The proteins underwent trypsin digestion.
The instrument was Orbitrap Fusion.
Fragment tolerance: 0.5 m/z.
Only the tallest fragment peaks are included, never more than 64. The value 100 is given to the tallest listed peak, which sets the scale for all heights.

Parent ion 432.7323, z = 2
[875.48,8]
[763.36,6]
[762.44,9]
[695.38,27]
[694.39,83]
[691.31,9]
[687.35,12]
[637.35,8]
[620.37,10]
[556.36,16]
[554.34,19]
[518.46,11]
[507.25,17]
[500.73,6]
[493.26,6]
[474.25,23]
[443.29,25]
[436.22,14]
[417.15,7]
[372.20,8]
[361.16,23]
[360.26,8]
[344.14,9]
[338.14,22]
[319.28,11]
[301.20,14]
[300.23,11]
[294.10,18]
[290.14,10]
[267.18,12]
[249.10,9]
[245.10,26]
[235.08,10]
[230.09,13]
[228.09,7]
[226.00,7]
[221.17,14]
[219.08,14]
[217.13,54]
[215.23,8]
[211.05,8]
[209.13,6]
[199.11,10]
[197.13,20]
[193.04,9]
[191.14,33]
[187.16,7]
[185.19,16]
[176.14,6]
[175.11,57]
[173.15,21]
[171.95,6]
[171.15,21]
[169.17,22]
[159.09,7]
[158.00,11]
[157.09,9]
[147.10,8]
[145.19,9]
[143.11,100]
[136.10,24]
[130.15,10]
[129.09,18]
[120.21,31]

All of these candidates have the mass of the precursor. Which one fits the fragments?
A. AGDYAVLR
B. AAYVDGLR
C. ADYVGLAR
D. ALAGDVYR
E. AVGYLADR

Selected: E, AVGYLADR. Looking at matched b and y ions, we get 3 for A, 2 for B, 3 for C, 3 for D and 9 for E.

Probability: 0.99
Peak labels: y1 +R 175.11; y2 +D 290.14; y3 +A 361.16; y4 +L 474.25; y5 +Y 637.35; y5^2 319.28; y6 +G 694.39; b2 +AV 171.15; b3 +G 228.09; y1-H2O 157.09; y3-NH3 344.14; a2 143.11; immonium Y 136.10; y6 13C 695.38